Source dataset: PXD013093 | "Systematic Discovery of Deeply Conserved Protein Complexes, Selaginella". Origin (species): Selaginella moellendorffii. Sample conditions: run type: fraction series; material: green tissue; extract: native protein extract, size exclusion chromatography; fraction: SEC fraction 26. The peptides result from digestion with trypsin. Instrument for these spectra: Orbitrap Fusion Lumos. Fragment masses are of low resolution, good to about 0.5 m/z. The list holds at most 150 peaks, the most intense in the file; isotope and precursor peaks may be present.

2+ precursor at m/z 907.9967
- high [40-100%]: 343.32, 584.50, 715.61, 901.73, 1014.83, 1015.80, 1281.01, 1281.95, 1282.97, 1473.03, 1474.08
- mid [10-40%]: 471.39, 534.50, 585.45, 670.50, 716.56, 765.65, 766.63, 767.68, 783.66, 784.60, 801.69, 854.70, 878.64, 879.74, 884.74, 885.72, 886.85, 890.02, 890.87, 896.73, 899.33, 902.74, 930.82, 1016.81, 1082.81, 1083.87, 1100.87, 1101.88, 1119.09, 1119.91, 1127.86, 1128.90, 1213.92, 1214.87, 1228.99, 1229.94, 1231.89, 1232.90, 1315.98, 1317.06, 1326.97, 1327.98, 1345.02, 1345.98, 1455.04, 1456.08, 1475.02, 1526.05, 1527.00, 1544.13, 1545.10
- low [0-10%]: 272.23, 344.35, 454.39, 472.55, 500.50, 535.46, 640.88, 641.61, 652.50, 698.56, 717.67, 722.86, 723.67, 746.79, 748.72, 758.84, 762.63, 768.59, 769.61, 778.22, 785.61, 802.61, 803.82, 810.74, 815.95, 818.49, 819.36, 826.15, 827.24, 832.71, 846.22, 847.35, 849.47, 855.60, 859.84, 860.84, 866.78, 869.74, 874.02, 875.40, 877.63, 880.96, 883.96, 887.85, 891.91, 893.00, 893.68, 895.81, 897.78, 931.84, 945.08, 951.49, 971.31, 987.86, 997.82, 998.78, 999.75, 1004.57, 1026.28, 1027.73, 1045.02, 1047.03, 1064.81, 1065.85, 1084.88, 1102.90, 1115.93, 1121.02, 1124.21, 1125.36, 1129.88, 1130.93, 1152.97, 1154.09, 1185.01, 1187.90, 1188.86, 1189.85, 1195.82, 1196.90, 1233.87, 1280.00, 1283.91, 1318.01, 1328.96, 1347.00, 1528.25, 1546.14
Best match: VESALSTILWMIQAPR
ID confidence: 99%
PTMs: none
Chemical formula: C82H135N21O23S
Error: +1.5 ppm
Bond coverage: 10 of 15
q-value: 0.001
Protein match: BAHD family acyltransferase, clade I (BAHDa1-2, D8R5V7)
Position in protein: 349-364
Species: Selaginella moellendorffii
Residues the ladder does not order: V1-L5, P15-R16
Explained peaks: 343.32 is y3 | 471.39 is y4 | 584.50 is y5 | 715.61 is y6 | 901.73 is y7 | 1014.83 is y8 | 1127.86 is y9 | 1228.99 is y10 | 1315.98 is y11 | 500.50 is b5 | 801.69 is b8 | 1100.87 is b10 | 1231.89 is b11 | 1345.02 is b12 | 1473.03 is b13 | 1544.13 is b14 | 698.56 is y6-NH3 | 884.74 is y7-NH3 | 997.82 is y8-NH3 | 670.50 is b7-H2O | 783.66 is b8-H2O | 896.73 is b9-H2O | 1082.81 is b10-H2O | 1213.92 is b11-H2O | 1326.97 is b12-H2O | 1455.04 is b13-H2O | 1526.05 is b14-H2O | 899.33 is precursor-H2O++ | 585.45 is y5 M+1 | 716.56 is y6 M+1 | 784.60 is b8-H2O M+1 | 802.61 is b8 M+1 | 897.78 is b9-H2O M+1 | 902.74 is y7 M+1 | 1015.80 is y8 M+1 | 1083.87 is b10-H2O M+1 | 1101.88 is b10 M+1 | 1214.87 is b11-H2O M+1 | 1229.94 is y10 M+1 | 1232.90 is b11 M+1 | 1317.06 is y11 M+1 | 1327.98 is b12-H2O M+1 | 1456.08 is b13-H2O M+1 | 1474.08 is b13 M+1 | 1545.10 is b14 M+1